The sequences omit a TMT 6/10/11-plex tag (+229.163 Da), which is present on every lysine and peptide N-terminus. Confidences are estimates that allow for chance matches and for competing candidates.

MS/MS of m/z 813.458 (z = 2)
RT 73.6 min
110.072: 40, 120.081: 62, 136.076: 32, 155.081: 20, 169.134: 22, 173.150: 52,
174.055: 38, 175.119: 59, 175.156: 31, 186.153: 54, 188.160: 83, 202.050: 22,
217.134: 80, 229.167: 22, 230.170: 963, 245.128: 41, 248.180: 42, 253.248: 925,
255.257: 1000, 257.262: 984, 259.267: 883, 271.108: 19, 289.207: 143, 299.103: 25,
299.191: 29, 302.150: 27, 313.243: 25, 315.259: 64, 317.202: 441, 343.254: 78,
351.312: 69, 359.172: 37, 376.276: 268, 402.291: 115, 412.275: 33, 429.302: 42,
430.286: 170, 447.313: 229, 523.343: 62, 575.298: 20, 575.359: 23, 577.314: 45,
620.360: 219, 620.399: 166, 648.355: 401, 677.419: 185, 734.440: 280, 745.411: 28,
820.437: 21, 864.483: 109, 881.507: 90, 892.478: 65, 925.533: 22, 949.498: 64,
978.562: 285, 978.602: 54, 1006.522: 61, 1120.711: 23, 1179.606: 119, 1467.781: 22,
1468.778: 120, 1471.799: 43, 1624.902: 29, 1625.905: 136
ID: SLW(diox)PFGGPFK
Assignment confidence: highly likely
Lower-ranked matches: none
Modified residues: dioxidation on W3 | Elemental formula: C74[13C]8H118N14[15N]2O18 | Explained intensity: 45% | Bond coverage: 9 of 9 | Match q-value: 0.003 | Protein match: p54 protein (p54, O49927) | Position in protein: 279-288 | Species: Pisum sativum | Measured neutral mass: 1624.901 Da
Marked peaks:
110.072: 40 = ?, 120.081: 62 = imm F, 136.076: 32 = ?, 155.081: 20 = ?, 169.134: 22 = ?, 173.150: 52 = ?,
174.055: 38 = ?, 175.119: 59 = ?, 175.156: 31 = ?, 186.153: 54 = ?, 188.160: 83 = ?, 202.050: 22 = ?,
217.134: 80 = ?, 229.167: 22 = ?, 230.170: 963 = tag ion, 245.128: 41 = ?, 248.180: 42 = ?, 253.248: 925 = ?,
255.257: 1000 = ?, 257.262: 984 = ?, 259.267: 883 = ?, 271.108: 19 = ?, 289.207: 143 = a1, 299.103: 25 = ?,
299.191: 29 = ?, 302.150: 27 = int(PFG), 313.243: 25 = ?, 315.259: 64 = ?, 317.202: 441 = b1, 343.254: 78 = ?,
351.312: 69 = ?, 359.172: 37 = int(PFGG), 376.276: 268 = y1, 402.291: 115 = a2, 412.275: 33 = b2-H2O, 429.302: 42 = ?,
430.286: 170 = b2, 447.313: 229 = ?, 523.343: 62 = y2, 575.298: 20 = ?, 575.359: 23 = ?, 577.314: 45 = ?,
620.360: 219 = a3, 620.399: 166 = y3, 648.355: 401 = b3, 677.419: 185 = y4, 734.440: 280 = y5, 745.411: 28 = b4,
820.437: 21 = ?, 864.483: 109 = y6-NH3, 881.507: 90 = y6, 892.478: 65 = b5, 925.533: 22 = ?, 949.498: 64 = b6,
978.562: 285 = y7, 978.602: 54 = ?, 1006.522: 61 = b7, 1120.711: 23 = ?, 1179.606: 119 = y8-NH3, 1467.781: 22 = ?,
1468.778: 120 = ?, 1471.799: 43 = ?, 1624.902: 29 = ?, 1625.905: 136 = prec

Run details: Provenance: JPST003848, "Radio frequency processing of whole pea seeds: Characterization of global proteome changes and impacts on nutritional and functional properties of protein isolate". The analysed material came from Lathyrus oleraceus subsp. oleraceus. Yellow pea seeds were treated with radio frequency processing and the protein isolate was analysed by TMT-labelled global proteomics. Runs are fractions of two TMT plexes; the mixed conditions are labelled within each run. The sample: material: seed protein isolate. Digestion enzyme: trypsin. Data acquired on Q Exactive.